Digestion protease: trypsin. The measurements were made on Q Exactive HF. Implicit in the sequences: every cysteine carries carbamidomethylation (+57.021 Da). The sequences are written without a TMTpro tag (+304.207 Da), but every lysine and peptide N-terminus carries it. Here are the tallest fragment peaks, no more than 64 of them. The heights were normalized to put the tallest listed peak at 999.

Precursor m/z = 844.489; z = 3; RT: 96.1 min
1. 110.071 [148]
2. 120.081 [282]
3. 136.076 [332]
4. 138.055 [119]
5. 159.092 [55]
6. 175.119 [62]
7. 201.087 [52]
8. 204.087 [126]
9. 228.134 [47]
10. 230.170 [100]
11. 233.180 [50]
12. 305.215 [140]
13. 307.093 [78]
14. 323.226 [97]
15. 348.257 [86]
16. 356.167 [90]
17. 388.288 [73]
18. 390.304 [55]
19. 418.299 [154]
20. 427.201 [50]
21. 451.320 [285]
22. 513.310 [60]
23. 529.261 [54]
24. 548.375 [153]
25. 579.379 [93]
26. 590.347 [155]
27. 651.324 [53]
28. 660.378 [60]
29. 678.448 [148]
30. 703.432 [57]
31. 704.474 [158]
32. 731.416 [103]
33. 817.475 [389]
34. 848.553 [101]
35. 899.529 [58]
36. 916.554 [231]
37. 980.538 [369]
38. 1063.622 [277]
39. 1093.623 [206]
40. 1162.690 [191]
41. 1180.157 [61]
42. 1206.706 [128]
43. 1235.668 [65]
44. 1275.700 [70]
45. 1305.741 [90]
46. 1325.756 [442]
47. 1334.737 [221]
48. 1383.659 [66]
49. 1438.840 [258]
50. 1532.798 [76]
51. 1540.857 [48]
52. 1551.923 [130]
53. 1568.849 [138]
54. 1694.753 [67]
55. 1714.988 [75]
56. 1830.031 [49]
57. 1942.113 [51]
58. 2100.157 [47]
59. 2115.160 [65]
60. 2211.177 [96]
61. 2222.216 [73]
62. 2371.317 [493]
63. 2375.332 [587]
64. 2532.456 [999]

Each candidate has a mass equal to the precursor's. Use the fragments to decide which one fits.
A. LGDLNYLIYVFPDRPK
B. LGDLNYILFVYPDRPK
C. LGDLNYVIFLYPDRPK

A
b and y ions that find a matching peak: 18 for A, 16 for B and 12 for C.

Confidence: 99%
Assignments: 120.08 (immonium F); 136.08 (immonium Y); 228.13 (int LN); 305.22 (cleaved tag); 390.30 (a1+); 418.30 (b1+); 451.32 (y1+); 548.38 (y2+); 590.35 (b3+); 703.43 (b4+); 704.47 (y3+); 817.48 (b5+); 899.53 (y5-NH3+); 916.55 (y5+); 980.54 (b6+); 1063.62 (y6+); 1093.62 (b7+); 1162.69 (y7+); 1206.71 (b8+); 1325.76 (y8+); 1438.84 (y9+); 1551.92 (y10+); 1714.99 (y11+); 1942.11 (y13+)